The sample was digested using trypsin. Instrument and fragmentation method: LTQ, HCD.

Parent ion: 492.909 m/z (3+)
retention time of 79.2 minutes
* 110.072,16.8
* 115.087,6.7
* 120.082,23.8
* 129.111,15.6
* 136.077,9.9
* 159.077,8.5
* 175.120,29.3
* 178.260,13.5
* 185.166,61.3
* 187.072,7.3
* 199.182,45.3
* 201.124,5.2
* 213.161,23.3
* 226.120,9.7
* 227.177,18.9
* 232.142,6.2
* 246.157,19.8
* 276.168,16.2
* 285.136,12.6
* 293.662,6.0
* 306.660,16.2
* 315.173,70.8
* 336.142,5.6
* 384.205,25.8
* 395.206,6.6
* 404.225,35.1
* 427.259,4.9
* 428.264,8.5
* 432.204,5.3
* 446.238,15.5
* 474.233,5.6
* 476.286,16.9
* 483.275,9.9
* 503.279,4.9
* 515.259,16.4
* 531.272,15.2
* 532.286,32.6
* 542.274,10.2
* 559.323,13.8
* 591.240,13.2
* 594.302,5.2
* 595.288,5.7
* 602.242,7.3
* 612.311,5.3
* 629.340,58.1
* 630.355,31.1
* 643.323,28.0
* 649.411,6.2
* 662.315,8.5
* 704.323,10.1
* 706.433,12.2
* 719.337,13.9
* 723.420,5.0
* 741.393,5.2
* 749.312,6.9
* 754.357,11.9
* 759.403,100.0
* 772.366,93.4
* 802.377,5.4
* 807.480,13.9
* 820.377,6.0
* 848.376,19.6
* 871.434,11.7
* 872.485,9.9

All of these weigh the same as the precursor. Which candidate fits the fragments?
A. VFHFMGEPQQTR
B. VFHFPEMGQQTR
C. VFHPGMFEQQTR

The answer is A, VFHFMGEPQQTR. How many b and y ions match? 11 for A, 6 for B and 5 for C.

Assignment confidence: very high
Peak labels: 315.173 is y_5 2+; 629.340 is y_5; 404.225 is y_3; 532.286 is y_4; 175.120 is y_1; 384.205 is b_3; 120.082 is imm(F); 848.376 is b_7; 110.072 is imm(H); 515.259 is y_4-NH3; 276.168 is y_2; 306.660 is y_5-NH3 2+; 531.272 is b_4; 719.337 is b_6; 662.315 is b_5; 336.142 is internal FMG; 612.311 is y_5-NH3; 432.204 is internal FHF; 503.279 is a_4
Looks chimeric with: IIEAIAEAR, 2+, precursor 493.29. Ions: 227.177 is b_2; 246.157 is y_2; 427.259 is b_4; 446.238 is y_4; 559.323 is y_5; 630.355 is y_6; 759.403 is y_7; 872.485 is y_8